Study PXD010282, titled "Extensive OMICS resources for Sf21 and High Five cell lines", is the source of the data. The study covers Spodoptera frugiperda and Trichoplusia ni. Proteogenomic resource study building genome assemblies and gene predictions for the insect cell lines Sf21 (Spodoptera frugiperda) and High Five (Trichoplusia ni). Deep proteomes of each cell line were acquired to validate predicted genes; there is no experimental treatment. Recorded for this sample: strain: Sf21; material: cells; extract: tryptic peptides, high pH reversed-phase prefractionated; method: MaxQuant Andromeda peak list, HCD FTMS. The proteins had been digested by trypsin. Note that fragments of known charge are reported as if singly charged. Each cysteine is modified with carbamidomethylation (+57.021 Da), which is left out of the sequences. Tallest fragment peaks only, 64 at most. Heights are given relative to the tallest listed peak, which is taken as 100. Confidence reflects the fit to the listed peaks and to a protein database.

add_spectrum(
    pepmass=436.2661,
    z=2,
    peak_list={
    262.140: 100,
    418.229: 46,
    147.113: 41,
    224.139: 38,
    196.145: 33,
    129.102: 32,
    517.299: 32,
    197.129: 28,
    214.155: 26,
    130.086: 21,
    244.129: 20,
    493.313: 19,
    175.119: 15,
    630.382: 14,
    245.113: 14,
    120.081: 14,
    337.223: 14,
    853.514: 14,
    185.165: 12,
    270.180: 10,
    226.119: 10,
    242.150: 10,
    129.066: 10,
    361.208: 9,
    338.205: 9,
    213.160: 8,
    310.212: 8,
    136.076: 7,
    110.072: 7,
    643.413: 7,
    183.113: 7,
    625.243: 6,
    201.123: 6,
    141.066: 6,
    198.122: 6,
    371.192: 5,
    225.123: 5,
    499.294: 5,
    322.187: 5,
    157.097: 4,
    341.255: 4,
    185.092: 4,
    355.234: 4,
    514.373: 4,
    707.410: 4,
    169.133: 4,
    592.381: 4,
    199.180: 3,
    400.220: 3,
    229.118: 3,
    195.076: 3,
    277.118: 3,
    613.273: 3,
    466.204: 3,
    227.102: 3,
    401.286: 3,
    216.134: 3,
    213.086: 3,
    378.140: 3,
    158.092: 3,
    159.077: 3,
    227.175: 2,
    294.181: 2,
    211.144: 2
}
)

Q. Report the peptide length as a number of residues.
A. 8 amino acid residues.

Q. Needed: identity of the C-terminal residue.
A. Lysine, i.e. K.

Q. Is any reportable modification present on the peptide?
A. Yes, deamidation on N7.

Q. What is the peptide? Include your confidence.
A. {"QLIVGVN(deam)K": "99%"}

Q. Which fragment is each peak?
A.
y1-H2O 129.102
y1-NH3 130.086
y1 147.113
VG internal 157.097
IV-CO internal 185.165
LI-CO internal 199.180
IV internal 213.160
a2 214.155
b2-H2O 224.139
b2-NH3 225.123
LI internal 227.175
b2 242.150
y2-H2O 244.129
y2-NH3 245.113
y2 262.140
IVG internal 270.180
b3-H2O 337.223
b3-NH3 338.205
b3 355.234
y3 361.208
VGVN(deam) internal 371.192
y4-H2O 400.220
y4 418.229
b5-H2O 493.313
y5 517.299
b6-H2O 592.381
y6 630.382
b7-H2O 707.410

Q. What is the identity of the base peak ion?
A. Assignment for m/z 262.140: y2, i.e. the last 2 residues (NK), charge 1+.